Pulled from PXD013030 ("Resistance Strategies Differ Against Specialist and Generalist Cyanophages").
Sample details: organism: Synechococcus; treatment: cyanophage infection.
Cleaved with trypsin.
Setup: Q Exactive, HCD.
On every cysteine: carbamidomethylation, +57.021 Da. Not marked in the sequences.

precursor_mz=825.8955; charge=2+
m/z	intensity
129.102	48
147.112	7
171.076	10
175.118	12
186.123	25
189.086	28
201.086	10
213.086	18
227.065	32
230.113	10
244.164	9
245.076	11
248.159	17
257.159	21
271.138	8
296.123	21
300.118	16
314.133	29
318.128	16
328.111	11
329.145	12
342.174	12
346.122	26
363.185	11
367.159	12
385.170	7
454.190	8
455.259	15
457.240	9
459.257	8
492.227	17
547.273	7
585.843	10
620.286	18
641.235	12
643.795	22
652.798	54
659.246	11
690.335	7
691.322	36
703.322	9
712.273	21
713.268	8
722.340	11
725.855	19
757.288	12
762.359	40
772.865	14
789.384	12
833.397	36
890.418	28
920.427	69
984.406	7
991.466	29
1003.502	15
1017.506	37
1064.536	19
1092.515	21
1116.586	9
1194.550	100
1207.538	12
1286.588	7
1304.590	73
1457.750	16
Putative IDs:
1) AEAGKPLQVYSGCDR [0.90]
Precursor mass error: -4.1 ppm
Bonds covered: 7 of 14
Neutral mass: 1649.776 Da
Peak labels: y1+ at 175.118 | y6+ at 757.288 | y8+ at 984.406 | y10+ at 1194.550 | y12++ at 690.335 | y13++ at 725.855 | b2+ at 201.086 | b4+ at 329.145 | b5+ at 457.240